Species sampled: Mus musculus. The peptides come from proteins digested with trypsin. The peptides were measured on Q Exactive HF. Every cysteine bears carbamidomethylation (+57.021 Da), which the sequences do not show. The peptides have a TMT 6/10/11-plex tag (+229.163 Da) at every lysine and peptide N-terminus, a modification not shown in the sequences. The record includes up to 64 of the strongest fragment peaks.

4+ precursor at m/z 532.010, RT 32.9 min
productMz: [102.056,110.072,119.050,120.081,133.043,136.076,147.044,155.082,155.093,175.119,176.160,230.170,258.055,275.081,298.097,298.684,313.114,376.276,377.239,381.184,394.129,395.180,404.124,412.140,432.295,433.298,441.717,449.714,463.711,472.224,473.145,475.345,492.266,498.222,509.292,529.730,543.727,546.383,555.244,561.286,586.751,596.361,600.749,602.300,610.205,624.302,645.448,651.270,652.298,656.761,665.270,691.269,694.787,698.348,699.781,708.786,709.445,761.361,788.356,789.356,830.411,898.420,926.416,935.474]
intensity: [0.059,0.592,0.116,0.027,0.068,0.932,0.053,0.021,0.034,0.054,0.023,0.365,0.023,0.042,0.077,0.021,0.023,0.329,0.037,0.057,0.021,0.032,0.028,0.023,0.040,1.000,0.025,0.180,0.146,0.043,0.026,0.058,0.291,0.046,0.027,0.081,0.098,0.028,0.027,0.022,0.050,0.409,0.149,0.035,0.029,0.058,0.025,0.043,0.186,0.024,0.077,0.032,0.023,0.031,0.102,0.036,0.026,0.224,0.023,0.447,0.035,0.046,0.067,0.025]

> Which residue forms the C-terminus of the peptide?
Residue: lysine (K).

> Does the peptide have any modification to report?
No.

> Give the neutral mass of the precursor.
That works out to 2124.011 Da: (m/z − 1.00728) × 4.

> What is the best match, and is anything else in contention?
* FDCHHCNESLYGK, probability 99%

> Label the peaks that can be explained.
102.056: Imm-E
110.072: Imm-H
120.081: Imm-F
133.043: Imm-C(cam)
136.076: Imm-Y
230.170: whole tag
275.081: int(CN)
298.097: int(CH)
298.684: y3^2+
376.276: y1
377.239: b1
395.180: b4^2+
404.124: int(CNE)
412.140: int(HCN)
433.298: y2
463.711: b5^2+
492.266: b2
543.727: b6^2+
596.361: y3
600.749: b7^2+
624.302: a3
652.298: b3
656.761: b8-NH3^2+
665.270: b8^2+
699.781: b9-H2O^2+
708.786: b9^2+
709.445: y4
761.361: a4
789.356: b4
898.420: a5
926.416: b5

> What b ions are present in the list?
b1, b2, b3, b4, b5, b6, b7, b8 and b9.

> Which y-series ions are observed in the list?
y1, y2, y3 and y4.

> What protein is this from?
Four and a half LIM domains protein 2 (Fhl2, O70433), residues 5 to 17.

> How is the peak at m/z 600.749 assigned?
The m/z 600.749 peak is b7^2+, meaning the first 7 residues (FDCHHCN), charge 2+.